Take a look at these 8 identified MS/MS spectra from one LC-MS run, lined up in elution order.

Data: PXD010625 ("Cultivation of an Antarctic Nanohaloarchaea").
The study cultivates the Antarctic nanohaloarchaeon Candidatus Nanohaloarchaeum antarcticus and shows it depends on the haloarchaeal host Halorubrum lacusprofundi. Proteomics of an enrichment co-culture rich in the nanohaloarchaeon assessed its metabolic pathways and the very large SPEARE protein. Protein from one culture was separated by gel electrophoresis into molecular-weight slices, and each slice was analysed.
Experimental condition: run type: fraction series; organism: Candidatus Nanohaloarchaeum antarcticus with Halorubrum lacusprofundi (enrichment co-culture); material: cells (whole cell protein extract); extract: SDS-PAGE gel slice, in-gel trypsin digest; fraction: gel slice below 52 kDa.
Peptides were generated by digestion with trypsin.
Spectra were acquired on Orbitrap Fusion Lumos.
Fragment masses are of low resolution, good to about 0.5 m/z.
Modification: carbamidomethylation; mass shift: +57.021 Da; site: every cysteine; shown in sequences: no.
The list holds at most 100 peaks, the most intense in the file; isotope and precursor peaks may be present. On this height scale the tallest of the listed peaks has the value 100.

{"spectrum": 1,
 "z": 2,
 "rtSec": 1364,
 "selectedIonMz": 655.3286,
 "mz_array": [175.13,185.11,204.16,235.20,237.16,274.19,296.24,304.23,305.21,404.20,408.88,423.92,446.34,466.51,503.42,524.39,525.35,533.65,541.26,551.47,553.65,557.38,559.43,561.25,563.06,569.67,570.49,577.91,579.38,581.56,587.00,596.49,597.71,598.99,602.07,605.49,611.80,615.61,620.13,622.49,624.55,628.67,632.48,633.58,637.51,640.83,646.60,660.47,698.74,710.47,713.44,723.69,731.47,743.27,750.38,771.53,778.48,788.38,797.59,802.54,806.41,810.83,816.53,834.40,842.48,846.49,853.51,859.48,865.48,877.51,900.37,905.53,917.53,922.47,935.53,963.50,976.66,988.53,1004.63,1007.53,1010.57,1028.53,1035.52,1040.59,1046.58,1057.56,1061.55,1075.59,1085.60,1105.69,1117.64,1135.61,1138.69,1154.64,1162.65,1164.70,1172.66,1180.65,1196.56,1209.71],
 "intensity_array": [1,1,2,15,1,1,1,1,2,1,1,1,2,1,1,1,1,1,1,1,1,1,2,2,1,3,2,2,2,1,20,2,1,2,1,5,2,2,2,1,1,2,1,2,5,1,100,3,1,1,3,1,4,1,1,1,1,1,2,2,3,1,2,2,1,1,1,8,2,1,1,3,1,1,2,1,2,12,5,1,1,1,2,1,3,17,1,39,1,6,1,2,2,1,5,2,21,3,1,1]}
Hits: {"HPSEGAATLAAER": 0.99}
Calculated monoisotopic mass: 1308.6422 Da; Bond coverage: 9 of 12; Measured neutral mass: 1308.643 Da
Assigned peaks: b2 235.20 | b3-NH3 305.21 | y5 559.43 | y12^2 587.00 | p-H2O^2 646.60 | y6 660.47 | y7-H2O 713.44 | y7 731.47 | y8 802.54 | y9 859.48 | y10 988.53 | y11-H2O 1057.56 | y11 1075.59 | b12 1135.61 | y12 1172.66

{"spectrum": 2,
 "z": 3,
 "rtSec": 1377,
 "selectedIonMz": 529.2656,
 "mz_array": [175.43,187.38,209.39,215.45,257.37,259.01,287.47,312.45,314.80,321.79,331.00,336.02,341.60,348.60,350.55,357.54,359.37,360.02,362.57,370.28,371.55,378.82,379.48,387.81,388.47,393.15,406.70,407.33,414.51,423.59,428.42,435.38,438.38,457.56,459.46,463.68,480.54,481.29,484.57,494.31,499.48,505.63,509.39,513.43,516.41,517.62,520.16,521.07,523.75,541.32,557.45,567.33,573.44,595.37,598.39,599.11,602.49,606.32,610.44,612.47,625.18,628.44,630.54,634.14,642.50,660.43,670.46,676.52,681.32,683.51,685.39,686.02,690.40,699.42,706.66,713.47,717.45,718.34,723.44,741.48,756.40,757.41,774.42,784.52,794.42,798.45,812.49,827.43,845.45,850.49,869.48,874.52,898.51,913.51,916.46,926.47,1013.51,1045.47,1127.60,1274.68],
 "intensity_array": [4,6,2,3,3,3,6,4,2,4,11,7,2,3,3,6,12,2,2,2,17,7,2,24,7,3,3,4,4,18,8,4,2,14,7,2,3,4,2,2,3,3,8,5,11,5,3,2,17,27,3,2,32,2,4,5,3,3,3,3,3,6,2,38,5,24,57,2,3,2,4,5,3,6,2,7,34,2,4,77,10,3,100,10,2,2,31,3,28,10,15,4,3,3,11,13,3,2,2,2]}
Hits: {"AREAIEAAGGSGGFHR": 0.98}
Calculated monoisotopic mass: 1584.7757 Da; Bond coverage: 11 of 15; Measured neutral mass: 1584.775 Da
Assigned peaks: y6^2 331.00 | y7^2 359.37 | b7^2 371.55 | y8^2 387.81 | y9^2 423.59 | b4 428.42 | b9^2 435.38 | y4 516.41 | b5 541.32 | y5 573.44 | y6 660.43 | b6 670.46 | y7-H2O 699.42 | y7 717.45 | y7 M+1 718.34 | b7-H2O 723.44 | b7 741.48 | y8-H2O 756.40 | y8 774.42 | a8 784.52 | b8-H2O 794.42 | b8 812.49 | y9 845.45 | b9 869.48 | y10 916.46 | b10 926.47 | b11 1013.51 | y11 1045.47 | b13 1127.60 | b14 1274.68

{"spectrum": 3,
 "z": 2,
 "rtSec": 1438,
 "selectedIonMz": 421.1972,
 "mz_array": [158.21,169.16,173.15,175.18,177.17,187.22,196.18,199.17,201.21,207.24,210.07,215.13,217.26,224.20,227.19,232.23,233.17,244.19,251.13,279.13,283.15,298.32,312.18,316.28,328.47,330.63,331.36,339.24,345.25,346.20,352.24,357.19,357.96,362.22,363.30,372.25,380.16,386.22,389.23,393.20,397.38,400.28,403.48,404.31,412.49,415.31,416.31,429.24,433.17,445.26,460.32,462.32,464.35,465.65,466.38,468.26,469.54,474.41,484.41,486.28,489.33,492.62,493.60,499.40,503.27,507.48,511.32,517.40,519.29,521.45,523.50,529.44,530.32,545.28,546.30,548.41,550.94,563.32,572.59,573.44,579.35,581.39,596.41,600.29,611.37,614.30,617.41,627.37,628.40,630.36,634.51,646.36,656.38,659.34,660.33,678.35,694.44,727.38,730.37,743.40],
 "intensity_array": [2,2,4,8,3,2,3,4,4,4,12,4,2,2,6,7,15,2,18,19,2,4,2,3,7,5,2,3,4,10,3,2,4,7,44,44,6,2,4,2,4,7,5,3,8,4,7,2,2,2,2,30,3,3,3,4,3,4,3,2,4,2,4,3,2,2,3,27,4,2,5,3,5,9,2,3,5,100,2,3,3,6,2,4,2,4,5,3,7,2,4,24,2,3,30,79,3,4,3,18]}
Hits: {"YDTVMGR": 0.99}
Calculated monoisotopic mass: 840.3800 Da; Bond coverage: 6 of 6; Measured neutral mass: 840.380 Da
Assigned peaks: y1 175.18 | y2 232.23 | a2 251.13 | b2 279.13 | y3-NH3 346.20 | b3-H2O 362.22 | y3 363.30 | b3 380.16 | y4 462.32 | y5-H2O 545.28 | y5 563.32 | y6-H2O 660.33 | y6 678.35

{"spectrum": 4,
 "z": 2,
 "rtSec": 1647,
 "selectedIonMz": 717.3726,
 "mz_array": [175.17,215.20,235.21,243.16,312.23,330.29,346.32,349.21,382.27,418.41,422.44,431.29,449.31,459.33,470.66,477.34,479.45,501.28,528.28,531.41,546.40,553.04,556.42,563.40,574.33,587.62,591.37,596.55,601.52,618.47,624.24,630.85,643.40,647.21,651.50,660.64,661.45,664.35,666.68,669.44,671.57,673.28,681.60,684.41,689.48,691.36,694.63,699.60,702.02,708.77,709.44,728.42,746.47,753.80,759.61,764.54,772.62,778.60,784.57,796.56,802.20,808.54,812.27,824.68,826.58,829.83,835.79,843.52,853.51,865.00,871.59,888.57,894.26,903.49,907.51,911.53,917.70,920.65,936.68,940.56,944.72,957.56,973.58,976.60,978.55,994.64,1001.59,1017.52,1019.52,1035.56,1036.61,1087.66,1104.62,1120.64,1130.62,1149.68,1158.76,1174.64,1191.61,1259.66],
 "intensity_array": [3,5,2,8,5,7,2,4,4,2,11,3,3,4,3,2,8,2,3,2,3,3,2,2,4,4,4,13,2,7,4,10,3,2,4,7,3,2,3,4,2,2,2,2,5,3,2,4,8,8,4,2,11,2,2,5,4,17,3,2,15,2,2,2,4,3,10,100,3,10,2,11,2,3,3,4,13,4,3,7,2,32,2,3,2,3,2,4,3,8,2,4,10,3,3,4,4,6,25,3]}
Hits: {"LESFNPGASIKDR": 0.99}
Calculated monoisotopic mass: 1432.7310 Da; Bond coverage: 10 of 12; Measured neutral mass: 1432.731 Da
Assigned peaks: y1 175.17 | a2 215.20 | b2 243.16 | b3-H2O 312.23 | b3 330.29 | y3 418.41 | y8^2 422.44 | a4 449.31 | b4-H2O 459.33 | b4 477.34 | y4 531.41 | a5 563.40 | b5-NH3 574.33 | b5 591.37 | y11^2 596.55 | y5 618.47 | y6 689.48 | y7 746.47 | y8 843.52 | b9 903.49 | y9-NH3 940.56 | y9 957.56 | y10 1104.62 | y11-NH3 1174.64 | y11 1191.61 | b12 1259.66

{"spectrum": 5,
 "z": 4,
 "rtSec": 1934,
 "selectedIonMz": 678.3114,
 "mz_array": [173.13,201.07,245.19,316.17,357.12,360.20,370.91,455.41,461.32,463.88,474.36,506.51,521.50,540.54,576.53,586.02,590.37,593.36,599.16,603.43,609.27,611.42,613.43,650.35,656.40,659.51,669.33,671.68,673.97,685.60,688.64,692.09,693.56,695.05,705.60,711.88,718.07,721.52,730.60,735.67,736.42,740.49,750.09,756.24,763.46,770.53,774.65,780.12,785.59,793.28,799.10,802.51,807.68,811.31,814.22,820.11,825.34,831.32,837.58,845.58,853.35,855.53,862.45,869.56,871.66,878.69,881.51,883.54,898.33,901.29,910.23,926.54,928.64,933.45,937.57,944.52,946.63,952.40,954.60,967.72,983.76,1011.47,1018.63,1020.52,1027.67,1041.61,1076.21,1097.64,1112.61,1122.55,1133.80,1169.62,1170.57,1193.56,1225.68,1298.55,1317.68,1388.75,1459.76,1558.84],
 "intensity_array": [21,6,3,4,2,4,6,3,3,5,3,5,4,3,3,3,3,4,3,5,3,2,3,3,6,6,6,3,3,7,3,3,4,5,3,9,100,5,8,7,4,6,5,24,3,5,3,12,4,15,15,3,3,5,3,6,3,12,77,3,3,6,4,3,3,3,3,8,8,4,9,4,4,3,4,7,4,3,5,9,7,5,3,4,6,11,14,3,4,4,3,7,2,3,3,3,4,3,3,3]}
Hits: {"SLDEDPSGDHVVAAFEDADHETVVR": 0.99}
Calculated monoisotopic mass: 2709.2154 Da; Bond coverage: 16 of 24; Measured neutral mass: 2709.216 Da
Assigned peaks: a2 173.13 | b2 201.07 | b3 316.17 | y4 474.36 | y5 603.43 | y12^2 695.05 | y20-H2O^3 711.88 | y20^3 718.07 | y6 740.49 | y21^3 756.24 | y14^2 780.12 | y22-H2O^3 793.28 | y22^3 799.10 | y23^3 837.58 | y7 855.53 | b9-H2O or y16^2 898.33 | y8 926.54 | y19^2 1027.67 | y9 1041.61 | y20^2 1076.21 | b22^2 1169.62 | y11 1317.68 | y12 1388.75 | y13 1459.76 | y14 1558.84

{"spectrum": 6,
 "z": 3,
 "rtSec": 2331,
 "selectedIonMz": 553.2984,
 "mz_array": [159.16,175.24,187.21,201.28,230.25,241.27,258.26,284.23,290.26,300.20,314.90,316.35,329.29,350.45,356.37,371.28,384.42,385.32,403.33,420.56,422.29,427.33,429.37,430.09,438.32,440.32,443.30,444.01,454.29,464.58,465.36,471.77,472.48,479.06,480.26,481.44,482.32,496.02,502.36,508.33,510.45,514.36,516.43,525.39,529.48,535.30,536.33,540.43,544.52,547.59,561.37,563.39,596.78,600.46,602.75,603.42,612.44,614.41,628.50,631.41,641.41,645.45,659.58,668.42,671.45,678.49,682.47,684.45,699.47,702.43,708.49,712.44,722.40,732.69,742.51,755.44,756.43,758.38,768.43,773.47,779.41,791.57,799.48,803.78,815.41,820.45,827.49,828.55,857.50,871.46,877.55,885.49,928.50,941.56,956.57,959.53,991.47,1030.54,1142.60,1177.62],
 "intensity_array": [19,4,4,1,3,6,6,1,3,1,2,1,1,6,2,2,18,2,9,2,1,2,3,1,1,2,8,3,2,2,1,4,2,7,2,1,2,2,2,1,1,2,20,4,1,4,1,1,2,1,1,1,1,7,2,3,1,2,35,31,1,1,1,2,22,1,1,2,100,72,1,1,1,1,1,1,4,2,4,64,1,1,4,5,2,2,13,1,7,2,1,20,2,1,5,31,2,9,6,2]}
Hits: {"RAGVPFAWAADLIDR": 0.99}
Calculated monoisotopic mass: 1656.8736 Da; Bond coverage: 11 of 14; Measured neutral mass: 1656.873 Da
Assigned peaks: W immonium 159.16 | y1 175.24 | b5^2 241.27 | y2 290.26 | b6^2 314.90 | b7^2 350.45 | b4 384.42 | b4 M+1 385.32 | y3 403.33 | b8^2 443.30 | b9^2 479.06 | y4 516.43 | a6 600.46 | b12^2 or b6 628.50 | y5 631.41 | a7 671.45 | y6-H2O 684.45 | b7 699.47 | y6 702.43 | y7-NH3 756.43 | y7 773.47 | b8 885.49 | b9 956.57 | y8 959.53 | y9 1030.54 | b11 1142.60

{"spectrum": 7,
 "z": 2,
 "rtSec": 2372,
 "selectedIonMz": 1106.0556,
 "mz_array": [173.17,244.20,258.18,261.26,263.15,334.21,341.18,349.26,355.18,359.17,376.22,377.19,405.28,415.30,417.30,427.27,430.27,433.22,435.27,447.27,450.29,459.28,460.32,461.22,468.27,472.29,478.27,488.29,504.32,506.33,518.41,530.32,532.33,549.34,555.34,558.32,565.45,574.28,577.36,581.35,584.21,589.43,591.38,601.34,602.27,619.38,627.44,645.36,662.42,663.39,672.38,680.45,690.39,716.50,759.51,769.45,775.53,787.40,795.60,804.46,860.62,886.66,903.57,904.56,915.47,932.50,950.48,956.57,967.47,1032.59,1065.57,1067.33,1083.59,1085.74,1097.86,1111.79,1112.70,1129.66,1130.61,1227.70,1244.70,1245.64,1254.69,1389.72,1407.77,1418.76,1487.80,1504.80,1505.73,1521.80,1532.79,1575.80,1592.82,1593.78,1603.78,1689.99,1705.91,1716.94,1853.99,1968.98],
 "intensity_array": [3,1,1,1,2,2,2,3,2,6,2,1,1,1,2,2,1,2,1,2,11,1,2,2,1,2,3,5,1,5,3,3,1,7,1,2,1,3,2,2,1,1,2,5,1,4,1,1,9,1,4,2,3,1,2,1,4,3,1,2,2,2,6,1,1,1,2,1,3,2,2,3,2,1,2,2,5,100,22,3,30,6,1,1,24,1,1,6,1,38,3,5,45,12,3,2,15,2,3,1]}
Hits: {"TAADFLANYDPEQILVTSSR": 0.90}
Calculated monoisotopic mass: 2210.0855 Da; Bond coverage: 15 of 19; Measured neutral mass: 2210.097 Da
Assigned peaks: b2 173.17 | b4-H2O 341.18 | y3 349.26 | b4 359.17 | y4 450.29 | a5 478.27 | b5-H2O 488.29 | b5 506.33 | y5 549.34 | b6-H2O 601.34 | b6-H2O M+1 602.27 | b6 619.38 | y6 662.42 | y6 M+1 663.39 | b7-H2O 672.38 | b7 690.39 | y7 775.53 | b8-NH3 787.40 | y8 903.57 | y8 M+1 904.56 | b9 967.47 | y9 1032.59 | b10-NH3 1065.57 | y10-NH3 1112.70 | y10 1129.66 | y10 M+1 1130.61 | y11-NH3 1227.70 | y11 1244.70 | y11 M+1 1245.64 | y12 1407.77 | y13-NH3 1504.80 | y13-NH3 M+1 1505.73 | y13 1521.80 | b14-NH3 1532.79 | y14-NH3 1575.80 | y14 1592.82 | y14 M+1 1593.78 | y15 1705.91

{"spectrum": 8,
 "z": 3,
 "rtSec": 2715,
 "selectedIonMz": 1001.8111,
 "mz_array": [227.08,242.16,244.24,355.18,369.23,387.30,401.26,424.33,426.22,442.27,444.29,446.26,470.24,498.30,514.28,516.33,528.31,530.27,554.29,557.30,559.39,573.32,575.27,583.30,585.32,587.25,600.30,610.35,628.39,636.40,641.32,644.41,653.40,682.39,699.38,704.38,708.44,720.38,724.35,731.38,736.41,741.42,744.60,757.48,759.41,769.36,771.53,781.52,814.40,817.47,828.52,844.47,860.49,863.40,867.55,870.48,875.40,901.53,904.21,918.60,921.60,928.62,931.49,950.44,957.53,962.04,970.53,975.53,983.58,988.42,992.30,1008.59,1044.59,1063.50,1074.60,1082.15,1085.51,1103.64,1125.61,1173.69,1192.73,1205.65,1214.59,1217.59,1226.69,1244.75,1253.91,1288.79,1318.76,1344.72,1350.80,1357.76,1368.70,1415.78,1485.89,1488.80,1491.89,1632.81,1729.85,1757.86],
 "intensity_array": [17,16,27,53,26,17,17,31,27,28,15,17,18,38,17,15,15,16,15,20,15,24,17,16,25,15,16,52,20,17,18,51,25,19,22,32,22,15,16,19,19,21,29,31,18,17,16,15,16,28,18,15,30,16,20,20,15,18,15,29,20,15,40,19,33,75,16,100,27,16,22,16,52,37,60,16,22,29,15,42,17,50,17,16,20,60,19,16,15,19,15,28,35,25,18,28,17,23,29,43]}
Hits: {"GILDGEYDSLPEQAFYMVGTIEEAVEK": 0.99}
Calculated monoisotopic mass: 3002.4107 Da; Bond coverage: 14 of 26; Measured neutral mass: 3002.411 Da
Assigned peaks: y4 446.26 | y5-H2O or a6 557.30 | y5 575.27 | b6 585.32 | y6 704.38 | a7 720.38 | y7 817.47 | b8 863.40 | y8-NH3 901.53 | y8 918.60 | b9 950.44 | y9-H2O 957.53 | y17-H2O^2 962.04 | y9 975.53 | b10 1063.50 | y10 1074.60 | y11 1205.65 | y12 1368.70 | b14 1488.80